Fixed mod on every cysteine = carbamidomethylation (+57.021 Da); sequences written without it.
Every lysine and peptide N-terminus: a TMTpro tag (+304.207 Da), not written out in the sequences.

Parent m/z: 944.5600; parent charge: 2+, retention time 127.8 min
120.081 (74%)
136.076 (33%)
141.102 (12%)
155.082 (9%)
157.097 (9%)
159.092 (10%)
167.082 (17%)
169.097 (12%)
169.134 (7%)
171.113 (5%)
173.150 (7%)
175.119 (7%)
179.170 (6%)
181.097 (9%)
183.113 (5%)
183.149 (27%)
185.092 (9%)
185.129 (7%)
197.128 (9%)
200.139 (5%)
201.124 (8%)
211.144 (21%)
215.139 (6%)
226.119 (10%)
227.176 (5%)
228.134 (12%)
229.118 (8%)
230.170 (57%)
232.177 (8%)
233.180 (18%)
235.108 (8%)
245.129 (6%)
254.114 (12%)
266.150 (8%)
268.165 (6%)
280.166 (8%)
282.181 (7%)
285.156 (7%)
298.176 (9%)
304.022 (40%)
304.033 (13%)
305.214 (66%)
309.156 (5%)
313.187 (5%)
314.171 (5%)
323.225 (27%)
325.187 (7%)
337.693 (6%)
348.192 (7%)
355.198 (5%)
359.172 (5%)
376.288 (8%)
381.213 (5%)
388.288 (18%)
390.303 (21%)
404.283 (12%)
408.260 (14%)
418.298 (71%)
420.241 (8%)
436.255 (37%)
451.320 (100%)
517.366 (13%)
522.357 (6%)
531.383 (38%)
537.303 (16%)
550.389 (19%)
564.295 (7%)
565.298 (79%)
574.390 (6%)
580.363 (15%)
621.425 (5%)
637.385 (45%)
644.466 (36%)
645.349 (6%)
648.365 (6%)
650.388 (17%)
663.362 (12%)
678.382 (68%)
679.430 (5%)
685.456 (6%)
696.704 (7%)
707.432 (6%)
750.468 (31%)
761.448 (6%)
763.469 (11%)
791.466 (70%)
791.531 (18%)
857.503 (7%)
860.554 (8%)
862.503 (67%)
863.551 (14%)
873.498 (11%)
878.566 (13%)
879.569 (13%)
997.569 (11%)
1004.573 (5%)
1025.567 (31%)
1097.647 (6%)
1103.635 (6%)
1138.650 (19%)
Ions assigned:
451.320: y1 +K
580.363: y2 +E
637.385: y3 +G
750.468: y4 +L
863.551: y5 +L
1097.647: y7 +AY
436.255: b1 +M
565.298: b2 +E
678.382: b3 +L
791.466: b4 +L
862.503: b5 +A
1025.567: b6 +Y
1138.650: b7 +L
408.260: a1
537.303: a2
650.388: a3
763.469: a4
997.569: a6
348.192: int(LAY)
136.076: imm. Y
305.214: tag ion
Putative peptide: MELLAYLLGEK
Confidence: very strong
Runners-up: none found
Calculated mass: 1887.1037 Da
Mass error: +0.9 ppm
Matched intensity: 43%
Cleavages seen: 10 of 10
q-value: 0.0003
Observed mass: 1887.105 Da

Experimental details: Sample species: Rattus norvegicus. Sample conditions: strain: Wistar (RjHan:WI), male; material: liver; fraction: 1. The proteins were cleaved with trypsin. Instrument = Q Exactive HF; fragmentation = HCD.